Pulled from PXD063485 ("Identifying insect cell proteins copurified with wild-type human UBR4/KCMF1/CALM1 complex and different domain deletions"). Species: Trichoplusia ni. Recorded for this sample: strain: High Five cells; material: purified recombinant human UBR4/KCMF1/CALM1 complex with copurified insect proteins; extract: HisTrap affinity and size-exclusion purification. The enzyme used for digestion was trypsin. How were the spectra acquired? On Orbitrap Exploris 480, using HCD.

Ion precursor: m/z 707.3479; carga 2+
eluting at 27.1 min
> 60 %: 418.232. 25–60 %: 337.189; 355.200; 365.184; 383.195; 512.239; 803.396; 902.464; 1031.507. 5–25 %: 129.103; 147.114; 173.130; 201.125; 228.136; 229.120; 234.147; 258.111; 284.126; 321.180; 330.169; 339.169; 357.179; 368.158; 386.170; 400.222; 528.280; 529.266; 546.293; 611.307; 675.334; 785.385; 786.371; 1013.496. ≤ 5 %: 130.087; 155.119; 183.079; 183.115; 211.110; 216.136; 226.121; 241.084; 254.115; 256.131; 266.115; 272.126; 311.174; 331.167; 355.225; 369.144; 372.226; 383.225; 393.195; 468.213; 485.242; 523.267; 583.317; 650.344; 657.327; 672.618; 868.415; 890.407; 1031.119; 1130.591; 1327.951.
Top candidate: [-17.0265]-QATVEVQEQPSSK
Confidence: 99%
Chemical formula: C59H96N16O24
Precursor mass error: +2.1 ppm
Explained intensity: 89%
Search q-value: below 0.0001
Protein: La-related protein 1-like (LOC113508673, A0A7E5X2W4)
Residues: 934-946
Ions assigned: 129.10: y(1)-H2O; 130.09: y(1)-NH3; 147.11: y(1); 173.13: internal-TV-CO; 183.08: b(2); 183.12: internal-TV-H2O; 201.13: internal-TV; 211.11: internal-VE-H2O; 216.14: y(2)-H2O; 226.12: internal-QP; 228.14: internal-VQ; 229.12: internal-VE; 234.15: y(2); 254.12: internal-PSS-H2O; 256.13: a(3); 258.11: internal-QE; 266.12: b(3)-H2O; 272.13: internal-PSS; 284.13: b(3); 321.18: y(3); 330.17: internal-TVE; 339.17: internal-EVQ-H2O; 355.20: a(4); 357.18: internal-EVQ; 365.18: b(4)-H2O; 368.16: internal-QEQ-H2O; 383.20: b(4); 386.17: internal-QEQ; 393.20: y(7)-H2O++; 400.22: y(4)-H2O; 418.23: y(4); 485.24: internal-VQEQ; 512.24: b(5); 528.28: y(5)-H2O; 529.27: y(5)-NH3; 546.29: y(5); 611.31: b(6); 657.33: y(6)-H2O; 675.33: y(6); 785.39: y(7)-H2O; 786.37: y(7)-NH3; 803.40: y(7); 868.42: b(8); 902.46: y(8); 1013.50: y(9)-H2O; 1031.51: y(9)